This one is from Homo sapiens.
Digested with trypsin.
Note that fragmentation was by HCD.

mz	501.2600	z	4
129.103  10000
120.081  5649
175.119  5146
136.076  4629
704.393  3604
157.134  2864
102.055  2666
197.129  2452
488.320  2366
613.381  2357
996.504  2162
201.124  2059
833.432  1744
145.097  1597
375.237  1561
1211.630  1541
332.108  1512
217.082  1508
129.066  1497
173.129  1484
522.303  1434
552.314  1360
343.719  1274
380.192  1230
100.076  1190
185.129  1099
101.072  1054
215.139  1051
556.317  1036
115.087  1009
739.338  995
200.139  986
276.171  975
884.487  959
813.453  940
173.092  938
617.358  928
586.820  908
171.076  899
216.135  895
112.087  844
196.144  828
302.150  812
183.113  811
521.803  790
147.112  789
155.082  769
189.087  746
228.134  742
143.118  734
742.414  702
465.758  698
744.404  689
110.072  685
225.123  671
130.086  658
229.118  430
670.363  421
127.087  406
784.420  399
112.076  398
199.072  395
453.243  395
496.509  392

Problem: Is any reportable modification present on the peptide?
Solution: No, none.

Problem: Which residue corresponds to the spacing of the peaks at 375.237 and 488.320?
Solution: The interval measures 113.083 and matches leucine or isoleucine (L/I), residue mass 113.084.

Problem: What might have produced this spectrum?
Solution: LATDDFKSKYESELSLR
Chance of being right: 0.99
Alternatives: n/a

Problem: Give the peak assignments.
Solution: 102.06 imm. E | 112.09 imm. R-NH3 | 120.08 imm. F | 136.08 imm. Y | 157.13 a2 | 175.12 y1 | 185.13 b2 | 332.11 int. TDD | 375.24 y3 | 488.32 y4 | 617.36 y5 | 670.36 y11 2+ | 704.39 y6 | 833.43 y7 | 996.50 y8 | 1211.63 y10

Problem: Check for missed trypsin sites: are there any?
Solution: 2 found, after K7 and K9.

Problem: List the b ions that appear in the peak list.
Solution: b2.

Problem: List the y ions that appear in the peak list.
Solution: y1, y3, y4, y5, y6, y7, y8, y10 and y11.

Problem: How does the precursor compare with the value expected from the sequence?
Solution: Theory gives m/z 501.2586; the error is then +2.7 ppm.